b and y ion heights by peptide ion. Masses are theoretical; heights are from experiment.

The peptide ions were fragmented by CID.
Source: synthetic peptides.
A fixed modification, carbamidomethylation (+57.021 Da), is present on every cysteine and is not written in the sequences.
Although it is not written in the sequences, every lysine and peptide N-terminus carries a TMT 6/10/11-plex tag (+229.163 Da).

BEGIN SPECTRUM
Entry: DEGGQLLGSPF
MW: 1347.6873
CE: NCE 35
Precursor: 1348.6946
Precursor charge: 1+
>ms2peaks
	[474.240,5] b2
	[531.261,2] b3
	[588.283,5] b4
	[716.341,40] b5
	[829.425,50] b6
	[942.509,64] b7
	[999.531,40] b8
	[1004.505,1] y10
	[1086.563,100] b9
	[1183.616,4] b10
END SPECTRUM

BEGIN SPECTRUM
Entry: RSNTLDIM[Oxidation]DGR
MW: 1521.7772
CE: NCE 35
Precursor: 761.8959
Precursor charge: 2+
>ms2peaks
	[232.140,25] y2
	[607.287,50] y5
	[646.329,6] b9^2
	[722.314,31] y6
	[916.505,100] b6
	[1291.651,38] b9
END SPECTRUM

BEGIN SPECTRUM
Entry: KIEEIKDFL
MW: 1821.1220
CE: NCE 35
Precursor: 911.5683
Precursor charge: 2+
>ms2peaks
	[587.428,6] b1
	[700.512,4] b2
	[714.973,11] b6^2
	[751.455,4] y4
	[772.487,100] b7^2
	[829.555,5] b3
	[846.021,14] b8^2
	[864.539,5] y5
	[958.597,6] b4
	[993.582,4] y6
	[1071.681,3] b5
	[1122.624,3] y7
	[1235.708,6] y8
END SPECTRUM

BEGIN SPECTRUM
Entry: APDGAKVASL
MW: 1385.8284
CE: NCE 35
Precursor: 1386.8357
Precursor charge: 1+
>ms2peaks
	[513.287,22] b3
	[570.308,1] b4
	[641.346,3] b5
	[746.497,6] y5
	[817.534,1] y6
	[874.556,78] y7
	[989.583,3] y8
	[998.604,40] b6
	[1086.636,100] y9
	[1097.672,48] b7
	[1168.709,41] b8
	[1255.741,22] b9
END SPECTRUM

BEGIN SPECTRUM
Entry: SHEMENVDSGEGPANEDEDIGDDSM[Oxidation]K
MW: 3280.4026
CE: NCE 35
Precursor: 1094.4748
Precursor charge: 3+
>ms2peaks
	[317.202,2] b1
	[376.276,6] y1
	[454.261,2] b2
	[479.219,4] b6^2
	[523.311,8] y2
	[583.304,4] b3
	[586.266,3] b8^2
	[610.343,19] y3
	[629.782,5] b9^2
	[658.293,1] b10^2
	[685.303,3] y10^2
	[714.344,9] b4
	[722.814,3] b11^2
	[725.370,26] y4
	[749.824,3] y11^2
	[751.325,9] b12^2
	[799.851,5] b13^2
	[806.846,3] y12^2
	[835.370,16] b14^2
	[840.397,17] y5
	[842.365,5] y13^2
	[843.387,19] b5
	[890.891,31] y14^2
	[892.391,30] b15^2
	[897.419,100] y6
	[919.402,57] y15^2
	[956.913,17] b16^2
	[957.430,41] b6
	[983.923,5] y16^2
	[1010.503,39] y7
	[1012.434,23] y17^2
	[1014.426,10] b17^2
	[1056.498,100] b7
	[1078.947,6] b18^2
	[1113.463,9] y19^2
	[1125.530,30] y8
	[1136.461,55] b19^2
	[1162.997,1] y20^2
	[1171.525,68] b8
	[1193.003,68] b20^2
	[1220.019,2] y21^2
	[1221.514,7] b21^2
	[1254.572,21] y9
	[1258.557,20] b9
	[1279.027,20] b22^2
	[1284.540,7] y22^2
	[1315.579,8] b10
	[1336.541,27] b23^2
	[1369.599,22] y10
	[1414.582,5] y24^2
	[1444.621,40] b11
	[1483.111,3] y25^2
	[1498.642,15] y11
	[1501.643,29] b12
	[1612.685,8] y12
	[1669.733,3] b14
	[1780.774,2] y14
	[1783.776,4] b15
	[1837.796,4] y15
END SPECTRUM

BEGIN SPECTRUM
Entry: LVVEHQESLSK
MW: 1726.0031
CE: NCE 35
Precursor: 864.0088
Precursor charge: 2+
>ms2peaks
	[343.254,43] b1
	[376.276,28] y1
	[442.323,57] b2
	[460.766,1] y6^2
	[463.308,33] y2
	[529.296,4] y7^2
	[532.801,3] b7^2
	[541.391,51] b3
	[576.392,15] y3
	[593.817,2] y8^2
	[643.351,5] y9^2
	[663.424,64] y4
	[670.434,77] b4
	[676.375,3] b10^2
	[692.885,21] y10^2
	[792.466,53] y5
	[807.493,51] b5
	[920.525,38] y6
	[935.551,28] b6
	[1057.584,100] y7
	[1064.594,27] b7
	[1151.626,19] b8
	[1186.627,56] y8
	[1264.710,13] b9
	[1285.695,59] y9
	[1351.742,10] b10
	[1384.763,30] y10
END SPECTRUM

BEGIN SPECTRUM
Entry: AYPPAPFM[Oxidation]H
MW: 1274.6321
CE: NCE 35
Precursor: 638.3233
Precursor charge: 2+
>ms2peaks
	[301.207,7] b1
	[303.112,5] y2
	[450.181,3] y3
	[464.271,36] b2
	[547.233,59] y4
	[561.323,4] b3
	[618.270,3] y5
	[658.376,2] b4
	[715.323,3] y6
	[729.413,100] b5
	[812.376,22] y7
	[826.466,2] b6
	[973.534,16] b7
	[975.439,4] y8
	[1120.570,30] b8
END SPECTRUM

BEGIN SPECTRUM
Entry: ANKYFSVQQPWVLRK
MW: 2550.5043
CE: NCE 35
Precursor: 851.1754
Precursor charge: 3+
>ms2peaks
	[301.207,5] b1
	[372.768,3] y4^2
	[376.276,46] y1
	[386.758,8] b3^2
	[415.250,8] b2
	[468.289,8] b4^2
	[514.334,27] y6^2
	[532.377,8] y2
	[541.824,24] b5^2
	[578.364,8] y7^2
	[585.340,38] b6^2
	[634.874,32] b7^2
	[642.393,11] y8^2
	[645.461,16] y3
	[691.927,14] y9^2
	[698.903,100] b8^2
	[735.443,19] y10^2
	[744.529,8] y4
	[762.932,81] b9^2
	[772.508,30] b3
	[808.977,32] y11^2
	[811.459,11] b10^2
	[890.509,38] y12^2
	[904.498,14] b11^2
	[930.609,11] y5
	[935.571,14] b4
	[954.033,19] b12^2
	[1010.575,51] b13^2
	[1027.661,95] y6
	[1069.138,8] y13^2
	[1082.640,16] b5
	[1088.625,35] b14^2
	[1126.159,32] y14^2
	[1155.720,16] y7
	[1169.672,11] b6
	[1268.740,14] b7
	[1283.779,14] y8
	[1382.847,3] y9
	[1396.799,14] b8
	[1469.879,8] y10
	[1524.858,19] b9
	[1616.947,3] y11
END SPECTRUM

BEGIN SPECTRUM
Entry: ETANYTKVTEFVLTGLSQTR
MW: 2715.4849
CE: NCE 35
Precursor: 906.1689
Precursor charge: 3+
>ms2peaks
	[331.185,8] y6^2
	[359.213,12] b1
	[460.260,8] b2
	[491.257,15] y4
	[531.298,8] b3
	[604.341,8] y5
	[633.858,38] b7^2
	[645.341,12] b4
	[661.363,31] y6
	[683.393,46] b8^2
	[725.899,8] y13^2
	[733.916,23] b9^2
	[762.410,46] y7
	[798.438,92] b10^2
	[808.404,23] b5
	[871.972,85] b11^2
	[875.495,100] y8
	[909.452,4] b6
	[921.506,46] b12^2
	[955.051,12] y15^2
	[974.563,27] y9
	[978.048,62] b13^2
	[1028.572,19] b14^2
	[1036.583,15] y16^2
	[1057.083,12] b15^2
	[1093.605,8] y17^2
	[1113.625,12] b16^2
	[1121.631,42] y10
	[1129.123,15] y18^2
	[1157.141,12] b17^2
	[1179.647,50] y19^2
	[1250.674,23] y11
	[1266.709,4] b7
	[1271.694,31] b19^2
	[1351.722,27] y12
	[1365.778,4] b8
	[1450.790,12] y13
END SPECTRUM

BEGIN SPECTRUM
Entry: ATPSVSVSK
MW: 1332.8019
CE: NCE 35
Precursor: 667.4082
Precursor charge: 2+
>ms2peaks
	[301.207,26] b1
	[374.742,9] y5^2
	[376.276,13] y1
	[402.255,44] b2
	[463.308,21] y2
	[517.308,3] y8^2
	[562.376,9] y3
	[586.340,8] b4
	[649.408,34] y4
	[685.408,9] b5
	[748.477,8] y5
	[772.440,7] b6
	[835.509,6] y6
	[871.509,10] b7
	[932.561,100] y7
	[958.541,7] b8
	[1033.609,25] y8
END SPECTRUM

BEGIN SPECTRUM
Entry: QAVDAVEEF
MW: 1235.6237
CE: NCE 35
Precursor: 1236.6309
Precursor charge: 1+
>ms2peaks
	[358.229,6] b1
	[429.266,12] b2
	[528.334,18] b3
	[643.361,100] b4
	[714.398,55] b5
	[813.467,70] b6
	[942.509,67] b7
	[1071.552,94] b8
END SPECTRUM

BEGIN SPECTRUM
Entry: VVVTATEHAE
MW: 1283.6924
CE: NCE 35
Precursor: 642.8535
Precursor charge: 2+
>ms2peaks
	[329.239,4] b1
	[356.156,11] y3
	[428.307,3] b2
	[429.204,1] y8^2
	[485.199,2] y4
	[527.375,7] b3
	[533.808,100] b8^2
	[569.327,78] b9^2
	[586.247,3] y5
	[628.423,7] b4
	[657.284,1] y6
	[699.460,9] b5
	[758.332,3] y7
	[800.508,12] b6
	[857.400,2] y8
	[929.551,62] b7
	[956.468,3] y9
	[1066.609,2] b8
END SPECTRUM

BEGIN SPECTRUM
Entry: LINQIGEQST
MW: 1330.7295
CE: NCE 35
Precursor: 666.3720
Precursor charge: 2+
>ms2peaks
	[207.098,3] y2
	[335.156,15] y3
	[343.254,6] b1
	[456.338,24] b2
	[521.220,26] y5
	[570.381,9] b3
	[634.304,24] y6
	[698.440,32] b4
	[762.363,6] y7
	[811.524,100] b5
	[868.545,18] b6
	[876.406,18] y8
	[989.490,6] y9
	[997.588,44] b7
	[1125.646,35] b8
END SPECTRUM

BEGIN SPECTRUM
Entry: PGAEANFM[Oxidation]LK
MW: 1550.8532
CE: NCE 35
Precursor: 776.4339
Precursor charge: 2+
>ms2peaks
	[327.223,1] b1
	[376.276,62] y1
	[384.244,18] b2
	[455.282,33] b3
	[489.360,37] y2
	[584.324,100] b4
	[636.395,14] y3
	[655.361,32] b5
	[769.404,29] b6
	[783.464,8] y4
	[897.507,19] y5
	[916.473,38] b7
	[968.544,49] y6
	[1063.508,18] b8
	[1097.586,22] y7
	[1168.623,5] y8
	[1176.592,31] b9
	[1225.645,6] y9
END SPECTRUM